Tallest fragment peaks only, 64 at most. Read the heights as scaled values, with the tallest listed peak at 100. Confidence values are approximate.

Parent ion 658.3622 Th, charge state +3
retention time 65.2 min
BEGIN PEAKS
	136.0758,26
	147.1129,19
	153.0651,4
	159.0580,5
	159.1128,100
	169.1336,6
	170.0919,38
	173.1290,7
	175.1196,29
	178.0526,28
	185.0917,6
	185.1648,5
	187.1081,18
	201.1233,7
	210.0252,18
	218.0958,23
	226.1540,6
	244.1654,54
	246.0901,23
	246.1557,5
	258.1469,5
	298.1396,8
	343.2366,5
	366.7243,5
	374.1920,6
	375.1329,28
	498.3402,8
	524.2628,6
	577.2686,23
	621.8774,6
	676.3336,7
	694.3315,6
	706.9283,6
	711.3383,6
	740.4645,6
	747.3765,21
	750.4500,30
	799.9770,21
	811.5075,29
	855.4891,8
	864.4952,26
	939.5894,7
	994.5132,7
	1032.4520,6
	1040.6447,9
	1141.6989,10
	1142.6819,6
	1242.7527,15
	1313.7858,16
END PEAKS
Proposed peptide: NMEVSVATTTKAQ[+0.9840]IPILR
Confidence: highly likely, 95%
Not ruled out: nothing close
Chemical formula: C85H149N23O28S
Theoretical neutral mass: 1972.0663 Da
From protein: Apolipoprotein B-100 (APOB, P04114)
Position in protein: 3420-3437
Neutral mass: 1972.065 Da
Residues the ladder does not order: N1-M2, Q13-I14, P15-L17
Explained peaks: 175.12 = y1 | 498.34 = y4 | 740.46 = y6 | 811.51 = y7 | 939.59 = y8 | 1040.64 = y9 | 1141.70 = y10 | 1242.75 = y11 | 621.88 = y11^2 | 1313.79 = y12 | 706.93 = y13^2 | 750.45 = y14^2 | 799.98 = y15^2 | 864.50 = y16^2 | 246.09 = b2 | 375.13 = b3 | 855.49 = y16-H2O^2 | 218.10 = a2 | 258.15 = SVA internal

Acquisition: The sample under study is from Homo sapiens. Conditions of this sample: material: depleted plasma; time: baseline; treatment: none (pre-treatment); clinical group: axial spondyloarthritis, responder. Proteins were cut into peptides with trypsin. The spectra were recorded on Q Exactive HF.